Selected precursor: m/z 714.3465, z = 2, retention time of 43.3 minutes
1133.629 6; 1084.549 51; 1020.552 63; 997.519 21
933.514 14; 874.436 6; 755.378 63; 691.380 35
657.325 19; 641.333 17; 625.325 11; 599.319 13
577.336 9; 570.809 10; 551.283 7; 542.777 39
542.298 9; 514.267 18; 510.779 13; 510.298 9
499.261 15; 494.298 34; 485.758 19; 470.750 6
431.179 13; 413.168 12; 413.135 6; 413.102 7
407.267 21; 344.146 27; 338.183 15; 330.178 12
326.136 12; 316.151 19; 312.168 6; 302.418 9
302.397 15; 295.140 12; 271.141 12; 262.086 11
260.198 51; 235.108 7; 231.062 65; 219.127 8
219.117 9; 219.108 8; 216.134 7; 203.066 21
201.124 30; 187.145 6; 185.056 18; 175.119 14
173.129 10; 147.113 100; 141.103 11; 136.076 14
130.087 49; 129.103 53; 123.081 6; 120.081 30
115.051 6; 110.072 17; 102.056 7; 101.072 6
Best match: DDISK[GG]NM[Oxidation]SFLK [confident]
Modifications: a diglycine remnant of ubiquitin on K5 and oxidation on M7
Molecular formula: C60H98N16O22S
Monoisotopic mass: 1426.6762 Da
Cleavages seen: 9 of 10
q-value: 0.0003
Protein: Sphingosine-1-phosphate lyase 1 (SGPL1, O95470)
Location: 97-107
Organism: Homo sapiens
Precursor neutral mass: 1426.678 Da
Residues the ladder does not order: none
Fragment matches: 120.081 -> imm. F; 129.103 -> y1-H2O; 130.087 -> y1-NH3; 147.113 -> y1; 173.129 -> internal IS-CO; 201.124 -> internal IS; 203.066 -> a2; 231.062 -> b2; 235.108 -> internal SF; 260.198 -> y2; 262.086 -> internal NM[Oxidation]; 312.168 -> y5-H2O++; 316.151 -> a3; 326.136 -> b3-H2O; 330.178 -> internal SK[GG]; 344.146 -> b3; 407.267 -> y3; 413.168 -> b4-H2O; 431.179 -> b4; 494.298 -> y4; 499.261 -> y7++; 510.779 -> y8-CH4SO++; 542.777 -> y8++; 577.336 -> y5-CH4SO; 599.319 -> y9++; 641.333 -> y5; 691.380 -> y6-CH4SO; 755.378 -> y6; 933.514 -> y7-CH4SO; 997.519 -> y7; 1020.552 -> y8-CH4SO; 1084.549 -> y8; 1133.629 -> y9-CH4SO

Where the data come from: The sample is from Homo sapiens. Sample details: strain: U2OS; material: cells; treatment: MG132 (proteasome inhibitor); dose: 10 µM; time: 4 h; medium: DMEM with 10% fetal bovine serum; extract: diGly (K-ε-GG) antibody enrichment; fraction: pool P2. Protein cleavage by trypsin. The fragmentation method was HCD, and the measurements were made on Q Exactive.